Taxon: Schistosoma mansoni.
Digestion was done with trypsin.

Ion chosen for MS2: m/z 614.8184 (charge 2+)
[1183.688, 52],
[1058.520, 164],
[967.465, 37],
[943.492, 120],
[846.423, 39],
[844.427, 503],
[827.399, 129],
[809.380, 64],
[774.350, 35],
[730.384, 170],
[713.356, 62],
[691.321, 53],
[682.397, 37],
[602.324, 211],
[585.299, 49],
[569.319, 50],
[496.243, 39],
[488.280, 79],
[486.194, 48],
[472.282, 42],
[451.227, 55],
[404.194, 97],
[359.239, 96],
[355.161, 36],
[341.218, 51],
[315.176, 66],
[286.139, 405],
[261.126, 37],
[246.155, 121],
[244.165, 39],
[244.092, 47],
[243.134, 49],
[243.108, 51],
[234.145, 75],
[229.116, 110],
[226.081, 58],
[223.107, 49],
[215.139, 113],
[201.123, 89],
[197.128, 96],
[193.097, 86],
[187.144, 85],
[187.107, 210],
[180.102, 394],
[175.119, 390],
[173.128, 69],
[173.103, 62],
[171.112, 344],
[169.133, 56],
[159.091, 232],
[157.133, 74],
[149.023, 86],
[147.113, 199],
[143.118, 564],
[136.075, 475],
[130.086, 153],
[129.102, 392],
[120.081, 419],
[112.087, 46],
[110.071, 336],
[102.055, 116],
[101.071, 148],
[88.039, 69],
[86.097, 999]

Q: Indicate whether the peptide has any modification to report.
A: No modifications to list.

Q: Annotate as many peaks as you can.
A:
  86.097 imm L/I
  143.118 a2
  844.427 y7
  286.139 b3
  175.119 y1
  171.112 b2
  602.324 y5
  730.384 y6
  1058.520 y9
  101.071 imm Q
  827.399 y7-NH3
  246.155 y2
  943.492 y8
  102.055 imm E
  215.139 internal EI-CO
  229.116 internal LD
  359.239 y3
  201.123 internal LD-CO
  488.280 y4
  88.039 imm D
  713.356 y6-NH3
  226.081 internal NE-H2O
  243.108 internal NQ
  585.299 y5-NH3
  243.134 internal EI
  486.194 internal NQNE
  244.092 internal NE
  112.087 imm R-NH3

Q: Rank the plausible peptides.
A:
1. GLDVNQNEIAR (99%)